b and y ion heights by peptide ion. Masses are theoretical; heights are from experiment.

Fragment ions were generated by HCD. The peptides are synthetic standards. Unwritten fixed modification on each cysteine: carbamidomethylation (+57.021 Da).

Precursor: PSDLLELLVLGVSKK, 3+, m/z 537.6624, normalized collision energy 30
147.113 22 y1
185.092 13 b2
275.208 7 y2
300.119 12 b3
316.211 18 y6++
362.240 15 y3
365.745 25 y7++
413.203 11 b4
422.287 18 y8++
461.308 11 y4
478.829 17 y9++
518.330 96 y5
526.287 12 b5
543.350 10 y10++
599.892 15 y11++
631.414 100 y6
655.330 61 b6
713.948 46 y13++
730.482 73 y7
757.464 87 y14++
768.414 83 b7
843.566 30 y8
881.498 56 b8
956.650 9 y9
980.566 20 b9

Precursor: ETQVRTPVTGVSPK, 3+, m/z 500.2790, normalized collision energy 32
147.113 8 y1
215.637 1 y4++
231.098 4 b2
244.166 57 y2
294.671 8 y6++
331.198 32 y3
358.190 1 b6++
359.156 1 b3
392.732 6 y8++
406.717 1 b7++
430.266 6 y4
443.256 1 y9++
487.287 37 y5
521.306 35 y10++
570.840 34 y11++
588.335 100 y6
614.326 1 b5
634.870 40 y12++
685.394 11 y13++
687.404 12 y7
715.373 4 b6
784.456 11 y8
885.504 2 y9
911.495 2 b8
1069.564 1 b10

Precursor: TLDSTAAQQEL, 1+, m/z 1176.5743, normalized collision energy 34
132.102 35 y1
215.139 53 b2
330.166 100 b3
389.203 46 y3
417.198 20 b4
589.283 26 b6
660.320 49 b7

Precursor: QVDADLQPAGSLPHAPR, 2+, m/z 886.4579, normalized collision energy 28
175.119 1 y1
228.134 4 b2
272.172 13 y2
343.161 3 b3
343.209 5 y3
414.198 3 b4
480.268 1 y4
501.778 4 y10++
529.225 7 b5
565.807 1 y11++
577.320 22 y5
622.349 1 y12++
642.309 9 b6
679.862 1 y13++
690.405 3 y6
715.381 2 y14++
770.368 13 b7
772.894 3 y15++
777.437 2 y7
822.429 1 y16++
834.458 8 y8
867.421 1 b8
905.495 3 y9
938.458 1 b9
1002.548 100 y10
1082.511 1 b11
1130.607 16 y11
1195.595 2 b12
1243.691 7 y12
1358.718 3 y13
1429.755 2 y14
1500.744 2 b15
1544.782 3 y15

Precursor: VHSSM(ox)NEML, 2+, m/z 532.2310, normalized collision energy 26
132.102 31 y1
237.135 9 b2
263.142 30 y2
336.642 13 b6++
401.163 77 b7++
466.684 8 b8++
558.234 10 b5
672.277 15 b6
801.320 100 b7
932.360 38 b8

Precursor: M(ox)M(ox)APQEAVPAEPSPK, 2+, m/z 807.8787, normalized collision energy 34
147.113 3 y1
244.166 25 y2
295.078 67 b2
331.198 5 y3
366.115 25 b3
428.250 41 y4
557.293 4 y5
591.227 1 b5
625.325 6 y12++
628.330 2 y6
660.843 1 y13++
720.269 2 b6
725.383 100 y7
791.306 3 b7
824.451 13 y8
890.375 3 b8
895.488 13 y9
1024.531 10 y10
1152.589 3 y11
1249.642 37 y12
1320.679 8 y13

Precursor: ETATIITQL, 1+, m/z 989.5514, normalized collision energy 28
361.208 36 y3
403.182 49 b4
516.266 100 b5
629.350 52 b6

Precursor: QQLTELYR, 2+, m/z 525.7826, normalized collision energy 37
175.119 49 y1
257.124 10 b2
338.182 25 y2
341.182 1 y5++
370.208 1 b3
451.266 53 y3
580.309 51 y4
681.357 100 y5
794.441 86 y6
922.499 6 y7

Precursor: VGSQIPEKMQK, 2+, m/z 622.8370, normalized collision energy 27
147.113 6 y1
157.097 4 b2
244.129 2 b3
275.171 3 y2
372.188 19 b4
380.705 1 y6++
406.212 5 y3
437.247 1 y7++
485.272 19 b5
485.755 1 b9++
501.276 3 y8++
534.307 5 y4
544.792 13 y9++
549.784 1 b10++
573.303 17 y10++
582.325 1 b6
663.349 2 y5
711.367 1 b7
760.402 100 y6
839.462 1 b8
873.486 13 y7
970.503 3 b9
1001.545 1 y8
1088.577 1 y9
1098.561 4 b10
1145.598 2 y10

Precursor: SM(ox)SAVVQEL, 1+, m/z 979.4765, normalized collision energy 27
132.102 6 y1
235.075 22 b2
261.145 5 y2
322.107 11 b3
389.203 20 y3
393.144 61 b4
488.271 18 y4
492.212 100 b5
587.340 6 y5
591.281 43 b6
658.377 1 y6
719.339 18 b7
745.409 3 y7
848.382 23 b8

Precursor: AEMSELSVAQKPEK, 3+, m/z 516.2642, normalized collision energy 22
147.113 1 y1
201.087 27 b2
332.127 2 b3
373.208 1 y3
400.237 1 y7++
419.159 1 b4
443.753 2 y8++
500.295 4 y9++
501.303 1 y4
548.202 1 b5
564.817 5 y10++
608.333 32 y11++
629.362 1 y5
673.853 100 y12++
700.399 3 y6
738.374 9 y13++
799.467 1 y7
886.499 2 y8
999.583 1 y9

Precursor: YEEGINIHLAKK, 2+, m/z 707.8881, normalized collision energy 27
147.113 26 y1
275.208 21 y2
293.113 100 b2
346.245 29 y3
422.156 22 b3
459.329 20 y4
479.177 23 b4
497.314 15 y9++
561.835 87 y10++
592.261 9 b5
596.388 41 y5
626.356 34 y11++
634.835 8 b11++
706.304 8 b6
709.472 20 y6
819.388 9 b7
823.515 65 y7
936.599 13 y8
956.447 21 b8
993.620 65 y9
1069.531 18 b9
1122.663 74 y10
1140.568 21 b10
1251.706 9 y11
1268.663 12 b11